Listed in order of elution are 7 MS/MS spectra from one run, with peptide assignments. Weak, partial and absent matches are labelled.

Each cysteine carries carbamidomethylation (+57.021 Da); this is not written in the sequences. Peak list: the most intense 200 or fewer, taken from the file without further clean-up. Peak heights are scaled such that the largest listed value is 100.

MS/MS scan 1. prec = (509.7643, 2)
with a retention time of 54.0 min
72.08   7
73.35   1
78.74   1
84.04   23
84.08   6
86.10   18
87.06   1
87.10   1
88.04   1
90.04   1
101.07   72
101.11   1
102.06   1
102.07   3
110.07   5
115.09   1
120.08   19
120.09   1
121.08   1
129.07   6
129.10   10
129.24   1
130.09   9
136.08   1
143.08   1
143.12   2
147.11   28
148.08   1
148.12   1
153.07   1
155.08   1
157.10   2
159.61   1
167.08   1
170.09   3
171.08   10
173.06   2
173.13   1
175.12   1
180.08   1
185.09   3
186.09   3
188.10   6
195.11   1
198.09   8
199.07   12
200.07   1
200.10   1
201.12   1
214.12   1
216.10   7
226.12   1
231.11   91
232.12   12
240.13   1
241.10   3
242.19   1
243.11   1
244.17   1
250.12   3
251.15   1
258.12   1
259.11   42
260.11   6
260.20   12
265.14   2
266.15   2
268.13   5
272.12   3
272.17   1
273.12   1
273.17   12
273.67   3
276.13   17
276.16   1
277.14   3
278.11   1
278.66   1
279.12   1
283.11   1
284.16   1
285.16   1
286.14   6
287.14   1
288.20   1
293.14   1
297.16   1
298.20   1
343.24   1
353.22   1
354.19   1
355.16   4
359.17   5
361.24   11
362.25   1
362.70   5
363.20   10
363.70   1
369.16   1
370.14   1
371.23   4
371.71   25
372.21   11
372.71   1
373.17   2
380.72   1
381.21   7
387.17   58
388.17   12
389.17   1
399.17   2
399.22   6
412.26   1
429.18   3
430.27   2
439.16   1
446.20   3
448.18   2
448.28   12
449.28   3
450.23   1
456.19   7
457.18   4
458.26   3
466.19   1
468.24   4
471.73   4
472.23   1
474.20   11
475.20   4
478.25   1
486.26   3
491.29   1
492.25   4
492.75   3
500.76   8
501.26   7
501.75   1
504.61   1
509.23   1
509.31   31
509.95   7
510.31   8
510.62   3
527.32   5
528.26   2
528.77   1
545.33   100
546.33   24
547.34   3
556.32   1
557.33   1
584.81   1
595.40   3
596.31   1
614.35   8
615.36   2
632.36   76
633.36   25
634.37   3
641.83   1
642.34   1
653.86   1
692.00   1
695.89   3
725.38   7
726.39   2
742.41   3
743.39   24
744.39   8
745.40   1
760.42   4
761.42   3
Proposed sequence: [-17.0265]-QFQSPSTLK, secure
Formula: C46H71N11O15 | Calculated monoisotopic mass: 1017.5131 Da | Intensity explained: 79% | Bonds covered: 7 of 8 | Protein's organism: Homo sapiens | Neutral mass: 1017.514 Da
Fragment matches: a1 (84.04); imm K-NH3 (84.08); imm L/I (86.10); imm L/I 13C (87.10); imm Q (101.07); imm K (101.11); imm Q 13C (102.07); imm F (120.08); imm F 13C (121.08); y1-H2O (129.10); y1-NH3 (130.09); y1 (147.11); y1 13C (148.12); int SP-CO (157.10); int SP-H2O (167.08); int SP (185.09); int QS-CO (188.10); int QS-H2O (198.09); int QS (216.10); a2 (231.11); a2 13C (232.12); b2-H2O (241.10); y2-H2O (242.19); b2 (259.11); b2 13C (260.11); y2 (260.20); int PST-H2O (268.13); int SPS (272.12); int SPS 13C (273.12); y5(2+) (273.17); y5(2+) 13C (273.67); int FQ (276.13); int FQ 13C (277.14); int PST (286.14); int PST 13C (287.14); y3-H2O (343.24); a3 (359.17); y3 (361.24); y3 13C (362.25); b3-H2O (369.16); b3-NH3 (370.14); y7-H2O(2+) (371.71); y7-H2O(2+) 13C (372.21); y7-H2O(2+) 13C2 (372.71); int SPST (373.17); y7(2+) (380.72); b3 (387.17); b3 13C (388.17); b3 13C2 (389.17); int PSTL (399.22); y4-H2O (430.27); a4 (446.20); y4 (448.28); b4-H2O (456.19); b4 (474.20); b4 13C (475.20); prec-H2O(2+) (500.76); prec-H2O(2+) 13C (501.26); prec-H2O(2+) 13C2 (501.75); y5-H2O (527.32); y5 (545.33); y5 13C (546.33); y5 13C2 (547.34); y6-H2O (614.35); y6-H2O 13C (615.36); y6 (632.36); y6 13C (633.36); y6 13C2 (634.37); y7-H2O (742.41); y7-NH3 (743.39); y7-NH3 13C (744.39); y7-NH3 13C2 (745.40); y7 (760.42); y7 13C (761.42)

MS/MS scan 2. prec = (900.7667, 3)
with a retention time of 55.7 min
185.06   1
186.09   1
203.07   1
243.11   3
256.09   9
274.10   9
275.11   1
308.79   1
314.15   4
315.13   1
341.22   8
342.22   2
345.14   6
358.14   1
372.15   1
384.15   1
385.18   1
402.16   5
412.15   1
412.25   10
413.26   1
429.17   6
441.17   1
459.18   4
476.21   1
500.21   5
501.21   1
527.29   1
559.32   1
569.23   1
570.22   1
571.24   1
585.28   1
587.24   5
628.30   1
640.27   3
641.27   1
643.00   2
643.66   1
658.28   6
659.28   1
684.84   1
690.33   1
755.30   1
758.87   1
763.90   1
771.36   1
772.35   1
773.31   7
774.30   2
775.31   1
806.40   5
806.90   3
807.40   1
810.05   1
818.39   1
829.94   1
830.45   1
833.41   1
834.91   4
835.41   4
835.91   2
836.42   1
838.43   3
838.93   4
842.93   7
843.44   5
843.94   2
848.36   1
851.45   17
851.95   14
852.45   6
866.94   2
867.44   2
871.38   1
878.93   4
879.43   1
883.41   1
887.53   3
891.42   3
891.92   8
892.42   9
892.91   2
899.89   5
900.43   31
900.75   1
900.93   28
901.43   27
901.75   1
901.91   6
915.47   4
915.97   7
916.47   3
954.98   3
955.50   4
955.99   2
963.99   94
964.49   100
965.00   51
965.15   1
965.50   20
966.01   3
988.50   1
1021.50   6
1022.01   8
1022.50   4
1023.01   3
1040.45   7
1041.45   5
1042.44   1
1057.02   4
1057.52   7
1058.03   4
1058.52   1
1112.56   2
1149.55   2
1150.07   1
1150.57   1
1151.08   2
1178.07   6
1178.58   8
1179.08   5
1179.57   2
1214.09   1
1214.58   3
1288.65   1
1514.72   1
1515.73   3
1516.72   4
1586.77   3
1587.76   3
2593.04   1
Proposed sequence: DSAAGGQADPPGPPLLSKPGDEDDAPPK with an M+1 precursor, probable
Formula: C115H179N31O44 | Calculated monoisotopic mass: 2698.2722 Da | Intensity explained: 66% | Bonds covered: 18 of 27 | Protein's organism: Homo sapiens | Neutral mass: 2699.278 Da (M+1 peak)
Fragment matches: b2-H2O (185.06); int GQ (186.09); b2 (203.07); int GGQ (243.11); b3-H2O (256.09); b3 (274.10); b3 13C (275.11); int AGGQ (314.15); int QAD (315.13); y3 (341.22); y3 13C (342.22); b4 (345.14); int GQAD (372.15); b5-H2O (384.15); b5 (402.16); y4 (412.25); y4 13C (413.26); b6-H2O (441.17); b6 (459.18); y5 (527.29); int PPGPPL (559.32); b7-H2O (569.23); b7 (587.24); y12(2+) (628.30); b8-H2O (640.27); b8-H2O 13C (641.27); b8 (658.28); b8 13C (659.28); y13(2+) (684.84); b9-H2O (755.30); y7 (771.36); b9 (773.31); y16(2+) (838.43); y16(2+) 13C (838.93); y17(2+) (866.94); y17(2+) 13C (867.44); prec(3+) (900.43); y18(2+) (915.47); y18(2+) 13C (915.97); y18(2+) 13C2 (916.47); y19-H2O(2+) (954.98); y19(2+) (963.99); y19(2+) 13C (964.49); y19(2+) 13C2 (965.00); y19(2+) 13C3 (965.50); y20(2+) (1021.50); y20(2+) 13C (1022.01); y10 (1040.45); y10 13C (1041.45); y21(2+) (1057.02); y21(2+) 13C (1057.52); y21(2+) 13C2 (1058.03); y21(2+) 13C3 (1058.52); y24(2+) (1178.07); y24(2+) 13C (1178.58); y24(2+) 13C2 (1179.08); b17-NH3 (1514.72); b17-NH3 13C (1515.73)

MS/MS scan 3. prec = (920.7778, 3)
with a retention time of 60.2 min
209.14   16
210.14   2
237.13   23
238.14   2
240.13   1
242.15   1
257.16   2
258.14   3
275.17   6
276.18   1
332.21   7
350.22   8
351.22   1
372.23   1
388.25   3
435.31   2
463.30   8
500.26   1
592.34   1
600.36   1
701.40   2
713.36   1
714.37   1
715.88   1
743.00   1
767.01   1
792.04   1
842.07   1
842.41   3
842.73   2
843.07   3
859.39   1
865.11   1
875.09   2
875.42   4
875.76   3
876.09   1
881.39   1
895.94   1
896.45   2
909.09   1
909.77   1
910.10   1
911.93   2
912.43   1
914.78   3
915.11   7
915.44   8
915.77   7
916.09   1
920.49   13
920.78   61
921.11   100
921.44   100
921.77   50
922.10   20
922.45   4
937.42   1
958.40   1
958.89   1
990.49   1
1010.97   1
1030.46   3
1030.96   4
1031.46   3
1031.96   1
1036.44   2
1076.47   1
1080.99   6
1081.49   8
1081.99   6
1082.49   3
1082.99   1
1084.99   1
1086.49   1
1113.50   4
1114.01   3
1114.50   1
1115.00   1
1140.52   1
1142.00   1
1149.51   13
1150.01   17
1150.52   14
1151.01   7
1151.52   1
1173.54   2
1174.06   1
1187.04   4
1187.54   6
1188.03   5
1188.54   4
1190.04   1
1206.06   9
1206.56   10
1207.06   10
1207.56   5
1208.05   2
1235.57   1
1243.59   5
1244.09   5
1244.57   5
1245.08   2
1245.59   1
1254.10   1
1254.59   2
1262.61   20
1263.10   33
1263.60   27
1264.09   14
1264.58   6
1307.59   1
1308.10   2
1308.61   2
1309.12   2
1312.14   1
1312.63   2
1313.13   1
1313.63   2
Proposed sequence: HVLIHTGERPFQCSQCSMGFIQK, secure
Formula: C119H186N36O34S3 | Calculated monoisotopic mass: 2759.3094 Da | Intensity explained: 78% | Bonds covered: 14 of 22 | Protein's organism: Homo sapiens | Neutral mass: 2759.312 Da
Fragment matches: a2 (209.14); a2 13C (210.14); b2 (237.13); b2 13C (238.14); int IQ (242.15); y2-H2O (257.16); y2-NH3 (258.14); y2 (275.17); y2 13C (276.18); b3-H2O (332.21); b3 (350.22); b3 13C (351.22); y3 (388.25); a4 (435.31); b4 (463.30); y5 (592.34); b5 (600.36); b6 (701.40); y21(3+) (842.07); y14(2+) (859.39); y22(3+) (875.09); y22(3+) 13C (875.42); y22(3+) 13C2 (875.76); y22(3+) 13C3 (876.09); b15(2+) (895.94); prec-H2O(3+) (914.78); prec-NH3(3+) (915.11); prec-NH3(3+) 13C (915.44); prec-NH3(3+) 13C2 (915.77); prec-NH3(3+) 13C3 (916.09); prec(3+) (920.78); prec(3+) 13C (921.11); prec(3+) 13C2 (921.44); prec(3+) 13C3 (921.77); y15(2+) (937.42); b17-NH3(2+) (1010.97); y17(2+) (1030.46); b18-NH3(2+) (1076.47); y18(2+) (1080.99); y18(2+) 13C (1081.49); y18(2+) 13C2 (1081.99); y18(2+) 13C3 (1082.49); b18(2+) (1084.99); b19(2+) (1113.50); b19(2+) 13C (1114.01); b19(2+) 13C2 (1114.50); b19(2+) 13C3 (1115.00); y19-H2O(2+) (1140.52); y19(2+) (1149.51); y19(2+) 13C (1150.01); y19(2+) 13C2 (1150.52); y19(2+) 13C3 (1151.01); b20(2+) (1187.04); b20(2+) 13C (1187.54); b20(2+) 13C2 (1188.03); b20(2+) 13C3 (1188.54); y20(2+) (1206.06); y20(2+) 13C (1206.56); y20(2+) 13C2 (1207.06); y20(2+) 13C3 (1207.56); b21(2+) (1243.59); b21(2+) 13C (1244.09); y21-NH3(2+) (1254.10); y21-NH3(2+) 13C (1254.59); y21(2+) (1262.61); b22(2+) (1307.59); b22(2+) 13C (1308.10); y22(2+) (1312.14); y22(2+) 13C (1312.63); y22(2+) 13C2 (1313.13); y22(2+) 13C3 (1313.63)

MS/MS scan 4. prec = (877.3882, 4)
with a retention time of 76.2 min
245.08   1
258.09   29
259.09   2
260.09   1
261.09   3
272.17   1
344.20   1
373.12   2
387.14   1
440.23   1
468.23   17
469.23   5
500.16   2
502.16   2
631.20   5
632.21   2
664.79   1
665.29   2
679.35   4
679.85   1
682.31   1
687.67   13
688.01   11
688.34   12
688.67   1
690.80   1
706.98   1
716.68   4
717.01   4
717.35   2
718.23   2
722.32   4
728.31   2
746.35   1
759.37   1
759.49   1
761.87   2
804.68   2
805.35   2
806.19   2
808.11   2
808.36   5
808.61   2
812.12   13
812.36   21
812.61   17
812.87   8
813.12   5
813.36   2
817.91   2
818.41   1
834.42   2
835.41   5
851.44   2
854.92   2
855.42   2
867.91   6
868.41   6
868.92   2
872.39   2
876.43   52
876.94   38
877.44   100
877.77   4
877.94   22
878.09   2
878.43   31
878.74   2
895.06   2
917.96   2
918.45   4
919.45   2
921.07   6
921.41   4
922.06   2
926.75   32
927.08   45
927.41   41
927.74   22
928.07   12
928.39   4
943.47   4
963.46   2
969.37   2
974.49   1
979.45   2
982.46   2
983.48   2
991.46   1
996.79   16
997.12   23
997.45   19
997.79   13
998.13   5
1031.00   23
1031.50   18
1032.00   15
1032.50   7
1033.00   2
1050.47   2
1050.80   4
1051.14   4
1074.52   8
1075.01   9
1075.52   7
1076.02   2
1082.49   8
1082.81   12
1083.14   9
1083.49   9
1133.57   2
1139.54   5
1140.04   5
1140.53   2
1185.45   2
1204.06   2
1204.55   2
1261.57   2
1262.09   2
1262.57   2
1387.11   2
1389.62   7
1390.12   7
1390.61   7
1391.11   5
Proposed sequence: EMPCPLPCDEESPEAELHNHGIQINSCSVR with an M+1 precursor, probable
Formula: C143H225N43O52S4 | Calculated monoisotopic mass: 3504.5167 Da | Intensity explained: 52% | Bonds covered: 12 of 29 | Protein's organism: Homo sapiens | Neutral mass: 3505.524 Da (M+1 peak)
Fragment matches: b2 (261.09); int PCD (373.12); int PCPL (468.23); int PCPL 13C (469.23); b4-H2O (500.16); int PCDE (502.16); int PCDEE (631.20); int PCDEE 13C (632.21); y18(3+) (687.67); y18(3+) 13C (688.01); y18(3+) 13C2 (688.34); y18(3+) 13C3 (688.67); y19(3+) (716.68); y19(3+) 13C (717.01); y19(3+) 13C2 (717.35); int PCDEES (718.23); y6 (722.32); b6 (728.31); y28(4+) (812.12); y28(4+) 13C (812.36); y28(4+) 13C2 (812.61); y28(4+) 13C3 (812.87); y14(2+) (817.91); y14(2+) 13C (818.41); y7 (835.41); y16(2+) (917.96); y24(3+) (926.75); y24(3+) 13C (927.08); y24(3+) 13C2 (927.41); y24(3+) 13C3 (927.74); y8 (963.46); y17(2+) (982.46); y26(3+) (996.79); y26(3+) 13C (997.12); y26(3+) 13C2 (997.45); y26(3+) 13C3 (997.79); y18(2+) (1031.00); y18(2+) 13C (1031.50); y18(2+) 13C2 (1032.00); y18(2+) 13C3 (1032.50); y19(2+) (1074.52); y19(2+) 13C (1075.01); y19(2+) 13C2 (1075.52); y19(2+) 13C3 (1076.02); y28(3+) (1082.49); y10 (1133.57); y24(2+) (1389.62); y24(2+) 13C (1390.12); y24(2+) 13C2 (1390.61); y24(2+) 13C3 (1391.11)

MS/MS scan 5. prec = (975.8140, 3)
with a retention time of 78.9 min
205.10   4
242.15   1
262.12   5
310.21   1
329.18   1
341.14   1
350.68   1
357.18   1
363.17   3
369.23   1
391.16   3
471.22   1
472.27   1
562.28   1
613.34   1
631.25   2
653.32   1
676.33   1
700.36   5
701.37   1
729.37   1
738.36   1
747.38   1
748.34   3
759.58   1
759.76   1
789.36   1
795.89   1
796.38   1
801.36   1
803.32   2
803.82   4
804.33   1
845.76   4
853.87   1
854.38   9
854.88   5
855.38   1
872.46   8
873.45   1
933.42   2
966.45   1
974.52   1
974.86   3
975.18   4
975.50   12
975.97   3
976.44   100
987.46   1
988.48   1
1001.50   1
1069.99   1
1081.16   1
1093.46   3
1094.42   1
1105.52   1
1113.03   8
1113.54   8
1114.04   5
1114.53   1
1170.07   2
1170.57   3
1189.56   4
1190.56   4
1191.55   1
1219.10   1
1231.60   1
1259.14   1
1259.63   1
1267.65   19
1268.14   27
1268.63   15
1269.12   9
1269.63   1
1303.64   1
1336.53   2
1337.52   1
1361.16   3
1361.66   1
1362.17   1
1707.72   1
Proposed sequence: GFGEPVLPRPPSLIQNECGQGEQASEK with an M+1 precursor, probable
Formula: C125H198N36O43S | Calculated monoisotopic mass: 2923.4134 Da | Intensity explained: 27% | Bonds covered: 11 of 26 | Protein's organism: Homo sapiens | Neutral mass: 2924.420 Da (M+1 peak)
Fragment matches: b2 (205.10); int IQ (242.15); b3 (262.12); int PVL (310.21); a4 (363.17); b4 (391.16); y5 (562.28); b7 (700.36); b7 13C (701.37); y7 (748.34); y14(2+) (789.36); y9 (933.42); y10 (1093.46); y20(2+) (1113.03); y22(2+) (1219.10); y23-NH3(2+) (1259.14); y23-NH3(2+) 13C (1259.63); y23(2+) (1267.65); y23(2+) 13C (1268.14); y12 (1336.53)

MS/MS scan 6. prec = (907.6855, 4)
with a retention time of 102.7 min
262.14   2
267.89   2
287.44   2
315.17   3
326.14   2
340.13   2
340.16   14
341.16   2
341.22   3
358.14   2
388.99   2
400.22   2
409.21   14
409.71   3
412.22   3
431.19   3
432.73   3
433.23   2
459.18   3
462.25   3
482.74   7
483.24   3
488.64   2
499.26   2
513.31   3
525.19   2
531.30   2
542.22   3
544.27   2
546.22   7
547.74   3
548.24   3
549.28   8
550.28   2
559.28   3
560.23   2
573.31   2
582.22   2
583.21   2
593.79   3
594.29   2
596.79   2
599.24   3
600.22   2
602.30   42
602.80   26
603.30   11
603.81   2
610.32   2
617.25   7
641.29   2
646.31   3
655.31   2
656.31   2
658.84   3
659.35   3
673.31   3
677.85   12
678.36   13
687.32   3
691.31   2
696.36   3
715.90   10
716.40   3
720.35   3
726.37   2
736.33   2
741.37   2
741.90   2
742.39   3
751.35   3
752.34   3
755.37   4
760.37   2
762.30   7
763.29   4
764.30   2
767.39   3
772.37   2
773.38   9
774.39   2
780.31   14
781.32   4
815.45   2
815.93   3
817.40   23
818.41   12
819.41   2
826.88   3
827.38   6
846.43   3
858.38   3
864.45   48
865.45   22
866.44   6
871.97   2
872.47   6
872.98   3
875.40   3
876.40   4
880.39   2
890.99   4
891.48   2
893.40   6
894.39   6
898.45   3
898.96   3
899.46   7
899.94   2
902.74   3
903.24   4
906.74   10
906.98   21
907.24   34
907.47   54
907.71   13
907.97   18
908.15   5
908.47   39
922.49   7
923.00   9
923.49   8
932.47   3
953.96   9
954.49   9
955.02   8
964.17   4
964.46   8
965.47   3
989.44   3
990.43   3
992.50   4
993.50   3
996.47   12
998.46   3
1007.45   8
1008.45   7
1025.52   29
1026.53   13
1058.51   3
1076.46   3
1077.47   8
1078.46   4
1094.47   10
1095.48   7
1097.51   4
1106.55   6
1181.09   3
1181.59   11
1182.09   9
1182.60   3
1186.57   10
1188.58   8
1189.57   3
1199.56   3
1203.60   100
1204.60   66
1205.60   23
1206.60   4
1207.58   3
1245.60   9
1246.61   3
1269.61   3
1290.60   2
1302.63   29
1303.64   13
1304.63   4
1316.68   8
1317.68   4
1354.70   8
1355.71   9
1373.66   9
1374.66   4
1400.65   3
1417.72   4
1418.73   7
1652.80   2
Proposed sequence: TSQNDAYLNSPSLNFVTDNQTLPNQPAFSSIDK with an M+1 precursor, favoured; else TSQNDAYLNSPSLN[+0.9840]FVTDNQTLPNQPAFSSIDK, outside chance; else TSQNDAYLNSPSLNFVTDN[+0.9840]QTLPNQPAFSSIDK, outside chance
Protein's organism: Homo sapiens | Neutral mass: 3626.713 Da (M+1 peak)
Fragment matches under the best match: y2 (262.14); int LNS (315.17); int PNQ (340.16); int PNQ 13C (341.16); int QND (358.14); int LNSP (412.22); b4 (431.19); y8(2+) (432.73); y8(2+) 13C (433.23); y4 (462.25); b5 (546.22); y5 (549.28); y5 13C (550.28); y11-NH3(2+) (593.79); y11-NH3(2+) 13C (594.29); b6-H2O (599.24); b6-NH3 (600.22); y11(2+) (602.30); y11(2+) 13C (602.80); y11(2+) 13C2 (603.30); y11(2+) 13C3 (603.81); b6 (617.25); y12(2+) (658.84); y12(2+) 13C (659.35); y6 (696.36); b7-H2O (762.30); b7-NH3 (763.29); b7-NH3 13C (764.30); y7 (767.39); b7 (780.31); b7 13C (781.32); y8-H2O (846.43); y8 (864.45); y8 13C (865.45); b8-H2O (875.40); b8 (893.40); b9-H2O (989.44); b9-NH3 (990.43); y9 (992.50); y9 13C (993.50); b9 (1007.45); b9 13C (1008.45); b10-H2O (1076.46); b10-H2O 13C (1077.47); b10 (1094.47); b10 13C (1095.48); y10 (1106.55); y11-NH3 (1186.57); y11 (1203.60); y11 13C (1204.60); y11 13C2 (1205.60); y11 13C3 (1206.60); y12 (1316.68); y12 13C (1317.68); b13-H2O (1373.66); b13-H2O 13C (1374.66); y13 (1417.72); y13 13C (1418.73)

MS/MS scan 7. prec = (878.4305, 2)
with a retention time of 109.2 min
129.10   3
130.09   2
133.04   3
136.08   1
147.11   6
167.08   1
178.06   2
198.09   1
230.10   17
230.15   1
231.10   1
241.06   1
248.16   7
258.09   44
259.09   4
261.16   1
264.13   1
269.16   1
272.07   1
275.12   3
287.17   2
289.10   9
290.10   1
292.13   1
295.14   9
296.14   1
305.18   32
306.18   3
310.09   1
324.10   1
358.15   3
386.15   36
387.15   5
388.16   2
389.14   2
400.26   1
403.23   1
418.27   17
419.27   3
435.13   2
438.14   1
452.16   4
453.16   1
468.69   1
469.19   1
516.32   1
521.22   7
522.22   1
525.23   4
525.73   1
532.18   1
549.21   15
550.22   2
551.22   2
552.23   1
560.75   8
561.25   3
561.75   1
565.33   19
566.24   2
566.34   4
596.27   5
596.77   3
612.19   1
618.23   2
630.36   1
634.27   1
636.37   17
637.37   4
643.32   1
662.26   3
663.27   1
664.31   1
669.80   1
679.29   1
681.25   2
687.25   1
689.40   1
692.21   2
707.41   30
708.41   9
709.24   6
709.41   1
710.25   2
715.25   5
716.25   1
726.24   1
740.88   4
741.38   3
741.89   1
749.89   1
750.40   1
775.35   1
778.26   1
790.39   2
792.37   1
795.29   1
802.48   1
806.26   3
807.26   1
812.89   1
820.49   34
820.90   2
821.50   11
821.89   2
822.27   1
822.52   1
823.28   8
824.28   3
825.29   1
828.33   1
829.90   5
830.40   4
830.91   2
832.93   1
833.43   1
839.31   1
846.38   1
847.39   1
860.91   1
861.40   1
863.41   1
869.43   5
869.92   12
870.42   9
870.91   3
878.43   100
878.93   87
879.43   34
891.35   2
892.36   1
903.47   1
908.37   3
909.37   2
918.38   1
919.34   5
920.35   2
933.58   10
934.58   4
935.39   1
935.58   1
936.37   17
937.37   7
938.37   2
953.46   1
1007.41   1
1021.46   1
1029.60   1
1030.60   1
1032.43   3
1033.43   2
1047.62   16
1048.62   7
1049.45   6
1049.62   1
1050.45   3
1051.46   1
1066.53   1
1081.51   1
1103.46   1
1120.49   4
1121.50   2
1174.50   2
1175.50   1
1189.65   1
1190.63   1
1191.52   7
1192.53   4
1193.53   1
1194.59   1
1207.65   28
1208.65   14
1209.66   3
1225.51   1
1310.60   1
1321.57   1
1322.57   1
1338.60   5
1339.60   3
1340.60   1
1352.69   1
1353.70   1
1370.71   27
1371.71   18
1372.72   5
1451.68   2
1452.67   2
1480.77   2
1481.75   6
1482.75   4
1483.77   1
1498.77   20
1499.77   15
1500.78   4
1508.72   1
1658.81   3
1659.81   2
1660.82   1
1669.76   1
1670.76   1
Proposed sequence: PCQYCNIIAAFIGTK, secure
Formula: C78H122N20O22S2 | Calculated monoisotopic mass: 1754.8484 Da | Intensity explained: 88% | Bonds covered: 14 of 14 | Protein's organism: Homo sapiens | Neutral mass: 1754.846 Da
Fragment matches: y1-H2O (129.10); y1-NH3 (130.09); imm C(cam) (133.04); imm Y (136.08); y1 (147.11); a2 (230.10); y2-H2O (230.15); a2 13C (231.10); y2 (248.16); b2 (258.09); b2 13C (259.09); int FI (261.16); int QY-CO (264.13); y3-H2O (287.17); int CQ (289.10); int CQ 13C (290.10); int QY (292.13); y3 (305.18); y3 13C (306.18); int YC (324.10); a3 (358.15); b3 (386.15); b3 13C (387.15); int CNI (388.16); y4-H2O (400.26); int IAAF (403.23); y4 (418.27); y4 13C (419.27); int YCN (438.14); int CQY (452.16); int CQY 13C (453.16); a4 (521.22); a4 13C (522.22); b4-NH3 (532.18); b4 (549.21); b4 13C (550.22); int YCNI (551.22); y5 (565.33); y5 13C (566.34); int CQYC (612.19); y6 (636.37); y6 13C (637.37); a5 (681.25); y7-H2O (689.40); b5-NH3 (692.21); y7 (707.41); y7 13C (708.41); b5 (709.24); y7 13C2 (709.41); b5 13C (710.25); y13-H2O(2+) (740.88); y13-H2O(2+) 13C (741.38); y13-H2O(2+) 13C2 (741.89); y13(2+) (749.89); a6 (795.29); y8-H2O (802.48); b6-NH3 (806.26); b6-NH3 13C (807.26); y8 (820.49); y14-H2O(2+) (820.90); b6 (823.28); b6 13C (824.28); b6 13C2 (825.29); y14(2+) (829.90); prec-H2O(2+) (869.43); prec-NH3(2+) (869.92); prec-NH3(2+) 13C (870.42); prec-NH3(2+) 13C2 (870.91); prec(2+) (878.43); prec(2+) 13C (878.93); prec(2+) 13C2 (879.43); a7 (908.37); a7 13C (909.37); b7-NH3 (919.34); b7-NH3 13C (920.35); y9 (933.58); y9 13C (934.58); y9 13C2 (935.58); b7 (936.37); b7 13C (937.37); b7 13C2 (938.37); a8 (1021.46); y10-H2O (1029.60); y10-NH3 (1030.60); b8-NH3 (1032.43); b8-NH3 13C (1033.43); y10 (1047.62); y10 13C (1048.62); b8 (1049.45); b8 13C (1050.45); b8 13C2 (1051.46); b9-NH3 (1103.46); b9 (1120.49); b9 13C (1121.50); b10-NH3 (1174.50); b10-NH3 13C (1175.50); y11-NH3 (1190.63); b10 (1191.52); b10 13C (1192.53); b10 13C2 (1193.53); y11 (1207.65); y11 13C (1208.65); y11 13C2 (1209.66); a11 (1310.60); b11-NH3 (1321.57); b11-NH3 13C (1322.57); b11 (1338.60); b11 13C (1339.60); b11 13C2 (1340.60); y12 (1370.71); y12 13C (1371.71); y12 13C2 (1372.72); b12 (1451.68); y13-H2O (1480.77); y13-NH3 (1481.75); y13-NH3 13C (1482.75); y13 (1498.77); y13 13C (1499.77); y13 13C2 (1500.78); y14 (1658.81); y14 13C (1659.81); y14 13C2 (1660.82)

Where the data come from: Sampled organism(s): Homo sapiens. Recorded for this sample: strain: U2OS; treatment: hydroxyurea; time: 24 h; extract: His10-SUMO-2 conjugate purification (denaturing). enzyme=trypsin. Fragmentation technique: HCD.